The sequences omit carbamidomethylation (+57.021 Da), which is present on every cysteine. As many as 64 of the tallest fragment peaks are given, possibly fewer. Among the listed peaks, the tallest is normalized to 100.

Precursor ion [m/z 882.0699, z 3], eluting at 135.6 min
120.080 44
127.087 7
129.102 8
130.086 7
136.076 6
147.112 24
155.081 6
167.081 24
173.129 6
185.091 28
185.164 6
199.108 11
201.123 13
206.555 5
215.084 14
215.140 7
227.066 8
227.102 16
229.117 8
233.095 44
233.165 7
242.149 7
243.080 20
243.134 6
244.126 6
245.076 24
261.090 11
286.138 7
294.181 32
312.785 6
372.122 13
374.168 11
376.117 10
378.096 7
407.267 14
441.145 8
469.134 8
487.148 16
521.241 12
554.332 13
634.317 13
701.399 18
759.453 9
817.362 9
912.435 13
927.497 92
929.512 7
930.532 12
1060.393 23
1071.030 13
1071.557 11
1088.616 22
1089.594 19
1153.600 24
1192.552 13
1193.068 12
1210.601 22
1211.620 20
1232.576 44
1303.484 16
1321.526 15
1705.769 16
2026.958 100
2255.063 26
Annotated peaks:
y1 +K 147.112
y2 +F 294.181
y3 +L 407.267
y4 +F 554.332
y5 +F 701.399
y7 +PE 927.497
y9 +PE 1153.600
y10 +G 1210.601
y17 2026.958
y19 +DL 2255.063
y20²⁺ +E 1192.552
b2 +EM 261.090
b9 1060.393
b11 +FN 1321.526
y1-H2O 129.102
y1-NH3 130.086
b2-H2O 243.080
b3-H2O 372.122
b4-H2O 487.148
b11-H2O 1303.484
a2 233.095
GP-CO internal 127.087
GP internal 155.081
PE-CO internal 199.108
DL-CO internal 201.123
ED-H2O internal 227.066
PE internal 227.102
DL internal 229.117
ED internal 245.076
DLG internal 286.138
PEF internal 374.168
MED internal 376.117
PEFF internal 521.241
imm. F 120.080
Ranking:
1. EMEDLGFTDFNLGPEPEFFLFK + a sodium ion in place of a proton (+21.982 Da) (site open)	0.90
Measured neutral mass: 2643.188 Da

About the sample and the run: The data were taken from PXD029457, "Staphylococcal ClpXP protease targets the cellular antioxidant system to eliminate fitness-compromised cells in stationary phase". The sample material stems from Staphylococcus aureus. The study asks how Staphylococcus aureus maintains population fitness in stationary phase after growth with excess glucose, proposing that acetate-induced protein damage triggers ClpXP-dependent cell death by degrading antioxidant capacity. Proteomes of a clpP mutant and wild type were compared in stationary phase, with three biological replicates per group. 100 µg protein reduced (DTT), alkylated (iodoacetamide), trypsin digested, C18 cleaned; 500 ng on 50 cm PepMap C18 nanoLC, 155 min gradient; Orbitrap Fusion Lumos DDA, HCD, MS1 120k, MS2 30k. Peptides were generated by digestion with trypsin. Acquisition was done on Orbitrap Fusion Lumos.